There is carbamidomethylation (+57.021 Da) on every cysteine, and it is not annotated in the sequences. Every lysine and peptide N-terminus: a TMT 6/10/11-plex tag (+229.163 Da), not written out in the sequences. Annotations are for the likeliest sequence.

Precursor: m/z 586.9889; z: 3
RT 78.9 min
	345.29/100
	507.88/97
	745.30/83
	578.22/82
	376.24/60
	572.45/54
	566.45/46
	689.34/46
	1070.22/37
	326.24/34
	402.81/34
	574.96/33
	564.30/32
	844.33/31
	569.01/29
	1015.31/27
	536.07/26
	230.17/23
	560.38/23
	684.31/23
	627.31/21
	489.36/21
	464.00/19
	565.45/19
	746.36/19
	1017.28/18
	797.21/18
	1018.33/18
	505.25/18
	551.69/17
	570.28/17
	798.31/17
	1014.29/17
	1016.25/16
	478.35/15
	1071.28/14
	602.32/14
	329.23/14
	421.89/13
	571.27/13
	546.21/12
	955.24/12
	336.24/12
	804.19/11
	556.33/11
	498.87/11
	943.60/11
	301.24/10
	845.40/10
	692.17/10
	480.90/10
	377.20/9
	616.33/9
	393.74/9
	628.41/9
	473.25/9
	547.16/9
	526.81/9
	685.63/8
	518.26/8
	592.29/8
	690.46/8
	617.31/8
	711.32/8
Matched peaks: 376.24 [y1 +K] | 505.25 [y2 +E] | 592.29 [y3 +S] | 689.34 [y4 +P] | 345.29 [y4²⁺] | 804.19 [y5 +D] | 402.81 [y5²⁺] | 507.88 [y7²⁺ +PL] | 572.45 [y8²⁺ +E] | 616.33 [b4] | 745.30 [b5 +E] | 421.89 [b6²⁺ +P] | 478.35 [b7²⁺ +L] | 536.07 [b8²⁺ +D] | 377.20 [y1 13C] | 690.46 [y4 13C] | 746.36 [b5 13C]
Plausible peptides:
- GESIEPLDPSEK, probability 99%
Formula: C71[13C]8H129N15[15N]2O27; Error: -0.2 ppm; Bond coverage: 8 of 11; Observed mass: 1757.945 Da; Order not shown by the fragments: G1-I4

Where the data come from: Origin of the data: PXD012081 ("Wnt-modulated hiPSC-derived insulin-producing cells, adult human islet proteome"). Sample from Homo sapiens. enzyme=trypsin. The spectra come from Orbitrap Fusion, and fragmentation was by CID. The fragment scans are low resolution (about ±0.5 m/z).